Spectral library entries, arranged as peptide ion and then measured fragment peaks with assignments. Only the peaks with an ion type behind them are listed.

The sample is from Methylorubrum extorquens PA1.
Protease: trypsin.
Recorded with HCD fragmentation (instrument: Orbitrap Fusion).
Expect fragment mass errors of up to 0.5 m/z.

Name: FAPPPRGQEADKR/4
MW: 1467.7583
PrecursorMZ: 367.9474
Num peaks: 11
120.10 100 immonium F
175.03 21 y1
191.13 25 a2
219.06 7 b2
303.23 70 y2
385.45 35 y10^3
520.17 8 y9-NH3^2 or y9-H2O^2
529.12 28 y9^2
568.56 12 y10-H2O^2 or y10-NH3^2
577.43 32 y10^2
851.60 24 b8
Confidence in the match: 0.99

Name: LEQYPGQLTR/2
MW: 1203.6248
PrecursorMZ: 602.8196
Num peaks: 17
215.16 18 a2
243.16 28 b2
258.14 4 y2-H2O
276.15 3 y2
336.31 16 y6^2
371.21 29 b3
372.16 3 b3 M+1
389.30 5 y3
472.95 18 y8-H2O^2
506.41 5 a4
534.44 5 b4
574.49 4 y5
671.50 100 y6
672.63 9 y6 M+1
834.50 20 y7
835.53 3 y7 M+1
962.59 8 y8
Confidence in the match: 0.99

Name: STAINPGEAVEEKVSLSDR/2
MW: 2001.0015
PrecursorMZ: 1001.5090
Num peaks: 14
175.15 18 y1
242.09 37 b3-H2O
260.03 32 b3
345.29 19 a4
470.48 30 b5-NH3
676.57 19 y6
710.07 19 y13^2
742.57 21 a8
758.69 56 y14^2
815.64 63 y15^2
940.45 34 b10
992.84 100 parent-H2O^2
1515.93 41 y14
1517.07 16 y14 M+1
Confidence in the match: 0.99